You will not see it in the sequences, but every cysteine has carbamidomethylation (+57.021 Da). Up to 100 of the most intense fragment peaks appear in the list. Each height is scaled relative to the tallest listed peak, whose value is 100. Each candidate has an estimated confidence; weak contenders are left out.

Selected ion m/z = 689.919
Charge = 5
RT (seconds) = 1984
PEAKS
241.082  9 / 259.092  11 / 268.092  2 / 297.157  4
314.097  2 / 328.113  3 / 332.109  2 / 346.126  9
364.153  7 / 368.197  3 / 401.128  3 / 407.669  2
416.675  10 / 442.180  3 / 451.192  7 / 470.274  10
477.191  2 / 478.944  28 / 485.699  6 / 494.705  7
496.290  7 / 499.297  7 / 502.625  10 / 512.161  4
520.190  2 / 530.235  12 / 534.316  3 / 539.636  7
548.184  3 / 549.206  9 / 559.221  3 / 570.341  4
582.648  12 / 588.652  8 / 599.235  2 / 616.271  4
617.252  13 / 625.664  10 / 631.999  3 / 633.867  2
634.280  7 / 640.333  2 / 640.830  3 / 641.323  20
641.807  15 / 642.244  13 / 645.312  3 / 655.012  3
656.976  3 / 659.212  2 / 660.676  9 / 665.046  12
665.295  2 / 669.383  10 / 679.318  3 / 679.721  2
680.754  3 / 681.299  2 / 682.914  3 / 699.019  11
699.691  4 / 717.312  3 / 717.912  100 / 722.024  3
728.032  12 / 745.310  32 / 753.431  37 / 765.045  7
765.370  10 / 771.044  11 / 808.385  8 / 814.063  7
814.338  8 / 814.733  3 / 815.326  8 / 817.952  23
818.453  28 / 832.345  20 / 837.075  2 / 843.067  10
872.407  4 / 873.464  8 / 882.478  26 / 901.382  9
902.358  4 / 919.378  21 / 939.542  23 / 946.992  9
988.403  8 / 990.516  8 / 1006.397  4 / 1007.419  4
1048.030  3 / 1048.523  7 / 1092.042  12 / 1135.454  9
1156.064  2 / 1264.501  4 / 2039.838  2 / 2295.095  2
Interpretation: REEDSQSSSEESDSEEEAPAQAKPSGKAPQVR [secure, 99%]
Modified residues: none
Theoretical neutral mass: 3444.5513 Da
Share of listed intensity explained: 72%
Precursor neutral mass: 3444.559 Da
Explained peaks:
ion	m/z
y14++	717.91
y15++	753.43
b6	745.31
y14+++	478.94
y16++ isotope	818.45
y17++	882.48
y16++	817.95
y9	939.54
b8	919.38
b7	832.35
b5	617.25
y21+++	728.03
y22+++	771.04
y20+++	699.02
int EE	259.09
b7++	416.68
y9++	470.27
y13++	669.38
y24+++	843.07
y15+++	502.63
y18++	946.99
y19+++	660.68
int SEE	346.13
int EE-H2O	241.08
b10	1135.45
b9-H2O	988.40
b7-NH3	815.33
y17+++	588.65
y17-H2O++	873.46
b7-H2O	814.34
y19++	990.52
y20++ isotope	1048.52
b8-H2O++	451.19
int PAQAK	496.29
y23+++	814.06
b6-H2O++	364.15
y4	499.30
b9-H2O++	494.71
b8-NH3	902.36
int PAQ	297.16
b9	1006.40
b11	1264.50
y5	570.34
a6	717.31
y10++	534.32
b10-H2O++	559.22
y20++	1048.03
int SEE-H2O	328.11
y12++	633.87
int EDS-H2O	314.10
b7-H2O++	407.67
b5-H2O	599.24
y22++	1156.06
int EDS	332.11

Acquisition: In terms of species, the sample is from Homo sapiens. Cleavage enzyme: trypsin. Ion dissociation was performed by HCD.